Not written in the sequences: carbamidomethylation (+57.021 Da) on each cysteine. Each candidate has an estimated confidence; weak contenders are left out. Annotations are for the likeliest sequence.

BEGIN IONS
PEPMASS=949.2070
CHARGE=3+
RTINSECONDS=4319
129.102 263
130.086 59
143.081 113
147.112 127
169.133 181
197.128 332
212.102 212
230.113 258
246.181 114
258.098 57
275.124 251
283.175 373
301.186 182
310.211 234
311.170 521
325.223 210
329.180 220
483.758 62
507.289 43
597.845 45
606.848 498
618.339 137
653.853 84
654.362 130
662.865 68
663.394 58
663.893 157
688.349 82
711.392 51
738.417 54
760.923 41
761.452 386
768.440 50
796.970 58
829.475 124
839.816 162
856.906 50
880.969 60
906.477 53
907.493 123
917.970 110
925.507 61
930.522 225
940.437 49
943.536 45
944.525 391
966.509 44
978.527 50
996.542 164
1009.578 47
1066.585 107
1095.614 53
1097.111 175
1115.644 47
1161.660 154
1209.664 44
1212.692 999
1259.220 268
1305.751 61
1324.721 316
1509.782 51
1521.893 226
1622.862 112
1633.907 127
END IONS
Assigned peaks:
147.112,y1
246.181,y2
829.475,y8
930.522,y9
1115.644,y11
1212.692,y12
606.848,y12++
663.394,y13++
1521.893,y15
761.452,y15++
796.970,y16++
1097.111,y23++
1259.220,y26++
143.081,b2
230.113,b3
329.180,b4
1095.614,b12
1324.721,b15
662.865,b15++
711.392,b16++
760.923,b17++
1633.907,b18
129.102,y1-H2O
130.086,y1-NH3
597.845,y12-H2O++
212.102,b3-H2O
311.170,b4-H2O
507.289,b6-H2O
618.339,b14-H2O++
653.853,b15-H2O++
301.186,a4
943.536,precursor-NH3+++
169.133,int(VP-CO)
197.128,int(VP)
283.175,int(PGK)
310.211,int(PVL)
325.223,int(PVK)
Peptide matches:
* AASVPVKGSLGQGTAPVLPGKTGPTVTQVK 99%
Modified residues: none
Elemental formula: C126H217N35O39
Error: -2.9 ppm
Matched intensity: 73%
Organism: Homo sapiens
Measured neutral mass: 2844.599 Da
Residues whose order the peaks leave open: P5-K7, G8-Q12, G13-T14, G20-K21, G23-Q28

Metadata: Derived from Homo sapiens. The sample: method: strong cation exchange fractionation; extract: strong cation exchange peptide fraction; fraction: SCX fraction X. Cleaved with trypsin. Which fragmentation method? HCD.